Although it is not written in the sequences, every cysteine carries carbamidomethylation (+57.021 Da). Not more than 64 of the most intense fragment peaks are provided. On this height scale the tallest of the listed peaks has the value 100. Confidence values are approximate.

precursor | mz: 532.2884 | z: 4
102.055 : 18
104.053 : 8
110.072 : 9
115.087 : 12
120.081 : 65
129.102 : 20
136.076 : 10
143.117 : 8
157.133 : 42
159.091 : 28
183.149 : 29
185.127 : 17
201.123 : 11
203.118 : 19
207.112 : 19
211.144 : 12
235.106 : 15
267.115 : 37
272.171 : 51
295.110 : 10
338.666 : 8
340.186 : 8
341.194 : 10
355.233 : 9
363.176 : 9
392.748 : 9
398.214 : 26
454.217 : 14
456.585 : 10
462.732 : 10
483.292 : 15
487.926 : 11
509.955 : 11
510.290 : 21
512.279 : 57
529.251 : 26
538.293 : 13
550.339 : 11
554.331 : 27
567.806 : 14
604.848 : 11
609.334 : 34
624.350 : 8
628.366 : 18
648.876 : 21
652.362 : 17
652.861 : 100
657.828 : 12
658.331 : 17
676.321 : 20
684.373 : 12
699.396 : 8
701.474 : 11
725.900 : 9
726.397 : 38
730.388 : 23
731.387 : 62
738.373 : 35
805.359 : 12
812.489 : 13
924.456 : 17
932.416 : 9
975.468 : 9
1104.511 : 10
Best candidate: AIKEKEIPIEGLEFMGHGK
Reliability: 0.99
Modified residues: none
Elemental formula: C96H156N24O28S
Calculated monoisotopic mass: 2125.1242 Da
Cleavages seen: 11 of 18
From protein: TP53-regulated inhibitor of apoptosis 1 (TRIAP1, O43715)
Protein positions: 51-69
Protein's organism: Homo sapiens
Order taken from the database: A1-I2, K3-E6, P8-I9, H17-K19
Interpreted peaks:
102.055 : 18 [imm(E)]
104.053 : 8 [imm(M)]
110.072 : 9 [imm(H)]
115.087 : 12 [n/a]
120.081 : 65 [imm(F)]
129.102 : 20 [y(1)-18]
136.076 : 10 [n/a]
143.117 : 8 [n/a]
157.133 : 42 [a(2)]
159.091 : 28 [n/a]
183.149 : 29 [n/a]
185.127 : 17 [b(2)]
201.123 : 11 [n/a]
203.118 : 19 [n/a]
207.112 : 19 [n/a]
211.144 : 12 [n/a]
235.106 : 15 [n/a]
267.115 : 37 [n/a]
272.171 : 51 [n/a]
295.110 : 10 [n/a]
338.666 : 8 [y(6)(2+)]
340.186 : 8 [int EIP]
341.194 : 10 [y(3)]
355.233 : 9 [n/a]
363.176 : 9 [n/a]
392.748 : 9 [n/a]
398.214 : 26 [y(4)]
454.217 : 14 [n/a]
456.585 : 10 [n/a]
462.732 : 10 [n/a]
483.292 : 15 [n/a]
487.926 : 11 [n/a]
509.955 : 11 [n/a]
510.290 : 21 [int PIEGL]
512.279 : 57 [n/a]
529.251 : 26 [y(5)]
538.293 : 13 [n/a]
550.339 : 11 [n/a]
554.331 : 27 [n/a]
567.806 : 14 [n/a]
604.848 : 11 [b(11)(2+)]
609.334 : 34 [n/a]
624.350 : 8 [n/a]
628.366 : 18 [n/a]
648.876 : 21 [n/a]
652.362 : 17 [n/a]
652.861 : 100 [n/a]
657.828 : 12 [y(12)(2+)]
658.331 : 17 [y(12)(2+) 13C]
676.321 : 20 [y(6)]
684.373 : 12 [n/a]
699.396 : 8 [b(6)]
701.474 : 11 [n/a]
725.900 : 9 [b(13)(2+)]
726.397 : 38 [n/a]
730.388 : 23 [n/a]
731.387 : 62 [n/a]
738.373 : 35 [n/a]
805.359 : 12 [y(7)]
812.489 : 13 [b(7)]
924.456 : 17 [n/a]
932.416 : 9 [n/a]
975.468 : 9 [y(9)]
1104.511 : 10 [y(10)]

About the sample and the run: Source organism: Homo sapiens. Conditions of this sample: extract: whole proteome; method: triplex SILAC (light/medium/heavy), basic reversed-phase fractionation, Q Exactive; silac mix: light lenalidomide 1 uM, medium lenalidomide 10 uM, heavy DMSO; fraction: 08. Digestion of the proteins employed trypsin. Dissociation method: HCD.